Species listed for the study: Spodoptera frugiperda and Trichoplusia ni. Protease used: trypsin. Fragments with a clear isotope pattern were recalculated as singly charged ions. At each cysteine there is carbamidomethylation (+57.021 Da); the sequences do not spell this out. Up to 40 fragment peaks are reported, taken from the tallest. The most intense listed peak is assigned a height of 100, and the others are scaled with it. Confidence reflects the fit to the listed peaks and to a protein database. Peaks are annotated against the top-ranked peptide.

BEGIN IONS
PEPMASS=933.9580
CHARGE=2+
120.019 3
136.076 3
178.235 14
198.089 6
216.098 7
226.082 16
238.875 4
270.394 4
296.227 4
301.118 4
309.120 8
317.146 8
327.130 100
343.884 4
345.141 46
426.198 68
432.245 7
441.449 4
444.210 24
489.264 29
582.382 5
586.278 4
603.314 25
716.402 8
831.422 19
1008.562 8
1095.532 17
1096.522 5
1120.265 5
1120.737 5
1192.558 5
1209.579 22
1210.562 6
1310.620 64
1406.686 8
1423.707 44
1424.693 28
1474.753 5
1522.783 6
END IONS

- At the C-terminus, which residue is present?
  Lysine (K).

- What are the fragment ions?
  432.245 y4, 489.264 y5, 603.314 y6, 716.402 y7, 831.422 y8, 1095.532 y10, 1209.579 y11, 1310.620 y12, 1423.707 y13, 1522.783 y14, 345.141 b3, 444.210 b4, 586.278 y6-17, 1192.558 y11-17, 1406.686 y13-17, 226.082 b2-18, 327.130 b3-18, 426.198 b4-18, 216.098 a2, 317.146 a3, 136.076 Y immonium

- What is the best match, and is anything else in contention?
  (ac)-SNTVITNYTDLNGPSTK
Reliability: confident